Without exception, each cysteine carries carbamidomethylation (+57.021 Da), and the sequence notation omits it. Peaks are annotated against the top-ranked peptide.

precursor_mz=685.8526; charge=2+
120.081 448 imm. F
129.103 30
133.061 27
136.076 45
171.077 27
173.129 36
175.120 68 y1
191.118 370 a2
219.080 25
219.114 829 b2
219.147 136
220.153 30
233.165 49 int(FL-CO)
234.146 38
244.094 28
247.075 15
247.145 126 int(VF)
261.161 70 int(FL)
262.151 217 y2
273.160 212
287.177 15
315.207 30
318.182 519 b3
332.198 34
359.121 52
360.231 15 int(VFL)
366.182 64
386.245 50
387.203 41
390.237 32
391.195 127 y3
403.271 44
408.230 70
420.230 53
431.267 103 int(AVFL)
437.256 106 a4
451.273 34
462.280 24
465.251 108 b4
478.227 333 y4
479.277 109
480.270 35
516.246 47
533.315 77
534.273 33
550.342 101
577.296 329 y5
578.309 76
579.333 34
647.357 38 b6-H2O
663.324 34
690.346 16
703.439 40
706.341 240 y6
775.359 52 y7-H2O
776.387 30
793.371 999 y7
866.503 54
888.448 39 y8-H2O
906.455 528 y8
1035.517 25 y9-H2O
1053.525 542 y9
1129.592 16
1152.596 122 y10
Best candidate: FAVFLSEVSESR
P(correct): 99%
Elemental formula: C62H95N15O20; Monoisotopic mass: 1369.6878 Da; Mass error: +2.1 ppm; Bonds covered: 10 of 11; Protein: Volume-regulated anion channel subunit LRRC8E (LRRC8E, Q6NSJ5); Position in protein: 381-392; Residues whose order the peaks leave open: F1-A2

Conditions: Source organism: Homo sapiens. The enzyme used for digestion was trypsin. Fragmentation = HCD.